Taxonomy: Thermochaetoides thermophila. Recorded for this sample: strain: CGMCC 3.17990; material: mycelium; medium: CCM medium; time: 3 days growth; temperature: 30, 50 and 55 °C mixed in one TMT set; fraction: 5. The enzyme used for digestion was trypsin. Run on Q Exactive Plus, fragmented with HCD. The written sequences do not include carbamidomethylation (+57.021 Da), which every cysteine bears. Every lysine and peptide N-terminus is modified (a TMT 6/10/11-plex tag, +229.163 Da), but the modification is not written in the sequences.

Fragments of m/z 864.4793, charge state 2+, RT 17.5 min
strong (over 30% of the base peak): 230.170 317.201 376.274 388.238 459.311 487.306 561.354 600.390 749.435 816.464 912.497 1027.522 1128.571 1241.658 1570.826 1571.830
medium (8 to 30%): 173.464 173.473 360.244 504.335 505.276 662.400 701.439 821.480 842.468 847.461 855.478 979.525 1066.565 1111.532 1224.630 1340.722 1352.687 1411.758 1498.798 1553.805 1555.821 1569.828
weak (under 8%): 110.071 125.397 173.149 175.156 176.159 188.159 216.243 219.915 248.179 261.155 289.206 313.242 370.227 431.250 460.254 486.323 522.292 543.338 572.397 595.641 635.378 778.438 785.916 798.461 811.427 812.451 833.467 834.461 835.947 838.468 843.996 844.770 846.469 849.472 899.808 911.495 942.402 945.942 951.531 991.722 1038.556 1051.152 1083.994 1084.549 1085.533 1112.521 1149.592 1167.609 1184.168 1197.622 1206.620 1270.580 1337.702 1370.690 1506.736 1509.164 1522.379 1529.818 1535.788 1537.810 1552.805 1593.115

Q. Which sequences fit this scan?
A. SAVITDYSTGQK
Estimated confidence: 0.99

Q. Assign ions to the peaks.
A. {"376.274": "y1", "504.335": "y2", "561.354": "y3", "662.400": "y4", "749.435": "y5", "912.497": "y6", "1027.522": "y7", "1128.571": "y8", "1241.658": "y9", "1340.722": "y10", "1411.758": "y11", "317.201": "b1", "388.238": "b2", "487.306": "b3", "600.390": "b4", "701.439": "b5", "816.464": "b6", "979.525": "b7", "1066.565": "b8", "1167.609": "b9", "1224.630": "b10", "1352.687": "b11", "486.323": "y2-H2O", "370.227": "b2-H2O", "798.461": "b6-H2O", "1149.592": "b9-H2O", "1206.620": "b10-H2O", "289.206": "a1", "360.244": "a2", "459.311": "a3", "572.397": "a4", "951.531": "a7", "855.478": "parent-H2O^2+", "230.170": "cleaved tag"}